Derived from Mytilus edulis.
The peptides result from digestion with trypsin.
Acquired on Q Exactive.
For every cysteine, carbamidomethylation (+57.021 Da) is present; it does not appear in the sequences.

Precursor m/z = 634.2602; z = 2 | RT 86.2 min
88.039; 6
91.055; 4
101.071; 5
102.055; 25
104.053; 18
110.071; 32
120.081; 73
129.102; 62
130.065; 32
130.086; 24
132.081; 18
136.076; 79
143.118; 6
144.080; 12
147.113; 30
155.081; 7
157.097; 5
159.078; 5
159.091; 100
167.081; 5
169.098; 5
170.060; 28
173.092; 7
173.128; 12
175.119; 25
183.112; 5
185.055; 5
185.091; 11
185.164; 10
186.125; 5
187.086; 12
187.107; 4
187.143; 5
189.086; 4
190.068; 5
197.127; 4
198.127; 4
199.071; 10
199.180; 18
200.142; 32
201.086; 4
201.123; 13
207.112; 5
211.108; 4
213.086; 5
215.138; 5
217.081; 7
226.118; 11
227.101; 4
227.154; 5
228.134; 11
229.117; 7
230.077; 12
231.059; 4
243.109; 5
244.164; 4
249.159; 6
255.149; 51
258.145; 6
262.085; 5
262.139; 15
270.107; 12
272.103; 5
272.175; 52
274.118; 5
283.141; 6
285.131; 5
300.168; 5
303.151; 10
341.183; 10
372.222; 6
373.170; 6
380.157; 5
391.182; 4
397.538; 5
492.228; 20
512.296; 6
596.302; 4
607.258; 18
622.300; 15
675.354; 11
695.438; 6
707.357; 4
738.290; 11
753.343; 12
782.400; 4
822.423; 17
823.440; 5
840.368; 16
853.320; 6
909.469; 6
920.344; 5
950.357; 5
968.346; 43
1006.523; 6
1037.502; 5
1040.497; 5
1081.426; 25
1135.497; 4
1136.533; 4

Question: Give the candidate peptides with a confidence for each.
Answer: WLDDMDTEDK [0.99]

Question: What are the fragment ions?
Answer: imm. W 159.091 | y1-H2O 129.102 | a2 272.175 | y8 968.346 | y1 147.113 | imm. E 102.055 | y9 1081.426 | y1-NH3 130.086 | y4 492.228 | imm. M 104.053 | y5 607.258 | y2 262.139 | y6 738.290 | imm. D 88.039 | y3-H2O 373.170 | y7 853.320 | y8-H2O 950.357 | b2 300.168 | y3 391.182

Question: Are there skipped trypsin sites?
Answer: Zero missed sites.

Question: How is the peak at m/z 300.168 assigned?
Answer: Ion b2 is the peak at m/z 300.168: the first 2 residues (WL), charge 1+.

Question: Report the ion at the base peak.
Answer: The peak at m/z 159.091 is assigned to imm. W, which represents the immonium ion of tryptophan.

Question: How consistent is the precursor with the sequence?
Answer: Using the theoretical m/z of 634.2610, one obtains an error of -1.3 ppm.